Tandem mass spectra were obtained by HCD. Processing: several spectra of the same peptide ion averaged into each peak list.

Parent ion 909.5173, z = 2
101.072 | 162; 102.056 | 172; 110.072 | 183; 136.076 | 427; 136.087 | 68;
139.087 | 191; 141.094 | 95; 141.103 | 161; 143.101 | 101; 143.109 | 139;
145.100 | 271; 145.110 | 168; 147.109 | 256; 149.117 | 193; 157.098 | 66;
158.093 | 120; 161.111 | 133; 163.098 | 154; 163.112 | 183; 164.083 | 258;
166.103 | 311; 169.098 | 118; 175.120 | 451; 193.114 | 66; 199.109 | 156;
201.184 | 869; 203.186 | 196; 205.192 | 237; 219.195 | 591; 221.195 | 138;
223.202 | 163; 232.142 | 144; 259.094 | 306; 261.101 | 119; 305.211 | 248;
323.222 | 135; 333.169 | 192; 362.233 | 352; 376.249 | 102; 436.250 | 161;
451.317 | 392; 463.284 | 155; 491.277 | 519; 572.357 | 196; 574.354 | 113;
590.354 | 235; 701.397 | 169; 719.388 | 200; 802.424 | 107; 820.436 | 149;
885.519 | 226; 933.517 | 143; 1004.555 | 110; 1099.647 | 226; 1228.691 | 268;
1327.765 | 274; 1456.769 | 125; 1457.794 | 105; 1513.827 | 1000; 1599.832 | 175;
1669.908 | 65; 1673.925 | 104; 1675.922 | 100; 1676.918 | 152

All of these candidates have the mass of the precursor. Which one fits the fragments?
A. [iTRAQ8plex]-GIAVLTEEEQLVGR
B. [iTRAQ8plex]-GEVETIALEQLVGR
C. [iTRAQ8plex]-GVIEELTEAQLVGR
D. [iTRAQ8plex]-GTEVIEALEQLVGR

B

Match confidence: firm, 99%
Peak labels:
* 101.072 = imm Q
* 102.056 = imm E
* 158.093 = y1-NH3
* 175.120 = y1
* 232.142 = y2
* 305.211 = tag ion
* 362.233 = b1
* 463.284 = a2
* 491.277 = b2
* 572.357 = y5
* 590.354 = b3
* 701.397 = y6
* 719.388 = b4
* 802.424 = b5-H2O
* 820.436 = b5
* 885.519 = y8
* 933.517 = b6
* 1004.555 = b7
* 1099.647 = y10
* 1228.691 = y11
* 1327.765 = y12
* 1456.769 = y13
* 1457.794 = y13+i